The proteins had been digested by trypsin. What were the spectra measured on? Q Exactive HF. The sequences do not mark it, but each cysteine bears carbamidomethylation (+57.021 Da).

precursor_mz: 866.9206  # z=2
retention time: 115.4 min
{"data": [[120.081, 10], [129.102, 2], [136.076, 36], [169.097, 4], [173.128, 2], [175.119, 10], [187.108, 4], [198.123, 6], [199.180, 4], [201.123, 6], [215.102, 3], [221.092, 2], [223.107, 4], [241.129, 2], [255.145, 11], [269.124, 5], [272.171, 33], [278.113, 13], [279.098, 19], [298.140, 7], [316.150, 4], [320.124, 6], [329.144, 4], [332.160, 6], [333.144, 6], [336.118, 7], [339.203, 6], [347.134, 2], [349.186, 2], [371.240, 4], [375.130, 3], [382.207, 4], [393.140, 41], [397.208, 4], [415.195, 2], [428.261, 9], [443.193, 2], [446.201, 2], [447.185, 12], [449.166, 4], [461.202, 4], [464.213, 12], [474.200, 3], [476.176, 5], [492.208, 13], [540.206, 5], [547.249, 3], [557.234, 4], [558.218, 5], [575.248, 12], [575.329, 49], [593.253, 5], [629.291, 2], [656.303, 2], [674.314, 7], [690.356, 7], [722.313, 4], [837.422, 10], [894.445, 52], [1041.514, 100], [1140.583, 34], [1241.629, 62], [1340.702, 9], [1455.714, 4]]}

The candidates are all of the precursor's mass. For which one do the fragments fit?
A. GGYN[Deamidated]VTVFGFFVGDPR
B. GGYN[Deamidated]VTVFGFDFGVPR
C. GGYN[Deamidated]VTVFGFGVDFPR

It is B, GGYN[Deamidated]VTVFGFDFGVPR. Matched ions (b and y): 14 for A, 17 for B and 14 for C.

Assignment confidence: confident
Ion assignments: 175.119: y1, 272.171: y2, 371.240: y3, 428.261: y4, 575.329: y5, 690.356: y6, 837.422: y7, 894.445: y8, 1041.514: y9, 1140.583: y10, 1241.629: y11, 1340.702: y12, 1455.714: y13, 278.113: b3, 393.140: b4, 492.208: b5, 593.253: b6, 255.145: y2-NH3, 375.130: b4-H2O, 474.200: b5-H2O, 575.248: b6-H2O, 674.314: b7-H2O, 464.213: a5, 173.128: internal VT-CO, 187.108: internal N[Deamidated]V-CO, 201.123: internal VT, 215.102: internal N[Deamidated]V, 221.092: internal GY, 279.098: internal YN[Deamidated], 298.140: internal N[Deamidated]VT-H2O, 316.150: internal N[Deamidated]VT, 320.124: internal GFD, 336.118: internal GYN[Deamidated], 120.081: imm(F), 136.076: imm(Y)